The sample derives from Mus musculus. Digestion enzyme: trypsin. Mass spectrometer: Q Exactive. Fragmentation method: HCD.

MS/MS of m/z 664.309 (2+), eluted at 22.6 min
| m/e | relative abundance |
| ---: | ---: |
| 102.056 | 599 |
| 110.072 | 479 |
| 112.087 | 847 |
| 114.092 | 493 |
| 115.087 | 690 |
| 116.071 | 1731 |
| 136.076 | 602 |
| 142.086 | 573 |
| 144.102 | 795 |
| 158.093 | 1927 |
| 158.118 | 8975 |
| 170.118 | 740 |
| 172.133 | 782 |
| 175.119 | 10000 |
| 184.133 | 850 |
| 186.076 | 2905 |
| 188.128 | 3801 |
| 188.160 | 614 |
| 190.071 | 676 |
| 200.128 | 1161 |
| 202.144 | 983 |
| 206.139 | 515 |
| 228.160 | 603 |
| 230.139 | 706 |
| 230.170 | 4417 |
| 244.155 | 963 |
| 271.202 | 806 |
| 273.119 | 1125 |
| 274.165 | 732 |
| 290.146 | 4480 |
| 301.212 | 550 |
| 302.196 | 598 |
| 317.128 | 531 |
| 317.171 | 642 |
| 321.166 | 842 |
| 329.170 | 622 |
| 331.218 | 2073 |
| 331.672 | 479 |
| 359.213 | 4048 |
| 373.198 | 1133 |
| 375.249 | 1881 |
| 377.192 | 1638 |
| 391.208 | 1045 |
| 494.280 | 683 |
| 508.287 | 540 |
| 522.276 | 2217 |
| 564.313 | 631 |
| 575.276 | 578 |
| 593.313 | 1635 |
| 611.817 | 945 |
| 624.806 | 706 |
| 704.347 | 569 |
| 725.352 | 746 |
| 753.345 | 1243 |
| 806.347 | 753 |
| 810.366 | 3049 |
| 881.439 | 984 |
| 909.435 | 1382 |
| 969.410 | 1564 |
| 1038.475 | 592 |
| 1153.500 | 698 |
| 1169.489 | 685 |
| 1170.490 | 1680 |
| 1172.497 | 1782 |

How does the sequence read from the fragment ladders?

Charge 2+ and m/z 664.309 put the neutral mass of the precursor at 1326.603 Da.

y series, read from the C-terminus, starting from water plus a proton (19.018):
y1 175.119: +156.101 = R
y2 290.146: +115.027 = D
y 575.276: +285.130 = possibly E + R, or V + W
y 806.347: +231.071 = possibly A + C(+57.02)
y 969.410: +163.063 = Y
From the end of the y ladder to the whole peptide (MH+): 358.20 = E with the terminal +229.16

b series, read from the N-terminus, beginning at a proton (1.007):
b1 359.213: +358.206 = E with the terminal +229.16
b2 522.276: +163.063 = Y
b3 593.313: +71.037 = A
b4 753.345: +160.032 = C(+57.02)
b5 810.366: +57.021 = G
b6 909.435: +99.069 = V
b7 1038.475: +129.040 = E
b8 1153.500: +115.025 = D
Last b -> MH+ - H2O (whole peptide): 156.10 = R

Matched to (+229.16)-EYAC(+57.02)GVEDR, 1326.608 Da calc.

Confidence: 99%
Annotation: y1 = 175.119, y2 = 290.146, y5 = 575.276, y7 = 806.347, y8 = 969.410, b1 = 359.213, b2 = 522.276, b3 = 593.313, b4 = 753.345, b5 = 810.366, b6 = 909.435, b7 = 1038.475, b8 = 1153.500, y1-17 = 158.093, y2-17 = 273.119, a1 = 331.218, a2 = 494.280, a4 = 725.352, a6 = 881.439, internal C(+57.02)GV = 317.128, imm E = 102.056, imm R-17 = 112.087, imm Y = 136.076, whole tag = 230.170